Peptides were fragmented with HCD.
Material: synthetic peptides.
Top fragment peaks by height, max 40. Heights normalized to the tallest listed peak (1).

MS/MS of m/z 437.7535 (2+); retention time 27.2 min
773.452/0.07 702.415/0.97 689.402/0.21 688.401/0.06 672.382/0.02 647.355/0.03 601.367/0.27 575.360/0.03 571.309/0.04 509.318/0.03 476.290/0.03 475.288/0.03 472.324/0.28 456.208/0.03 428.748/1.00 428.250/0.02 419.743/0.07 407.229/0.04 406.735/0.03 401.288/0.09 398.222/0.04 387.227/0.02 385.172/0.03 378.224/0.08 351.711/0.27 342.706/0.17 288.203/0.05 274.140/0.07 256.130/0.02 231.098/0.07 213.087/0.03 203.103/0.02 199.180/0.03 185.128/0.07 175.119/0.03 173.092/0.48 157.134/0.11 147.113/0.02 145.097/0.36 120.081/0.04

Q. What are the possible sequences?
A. TATEALLR (confidence 0.99)

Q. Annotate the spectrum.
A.
175.119 → y1
288.203 → y2
401.288 → y3
472.324 → y4
601.367 → y5
702.415 → y6
351.711 → y6++
773.452 → y7
387.227 → y7++
173.092 → b2
274.140 → b3
342.706 → y6-H2O++
378.224 → y7-H2O++
256.130 → b3-H2O
385.172 → b4-H2O
456.208 → b5-H2O
145.097 → a2
428.748 → prec-H2O++
157.134 → AL-CO internal
185.128 → AL internal
203.103 → TE-CO internal
213.087 → TE-H2O internal
231.098 → TE internal

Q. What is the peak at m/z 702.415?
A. The ion at m/z 702.415 is y6, corresponding to the last 6 residues (TEALLR), charge 1+.

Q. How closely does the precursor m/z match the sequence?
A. m/z calculated: 437.7533. Resulting error: +0.5 ppm.

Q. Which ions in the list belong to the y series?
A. y1, y2, y3, y4, y5, y6 and y7.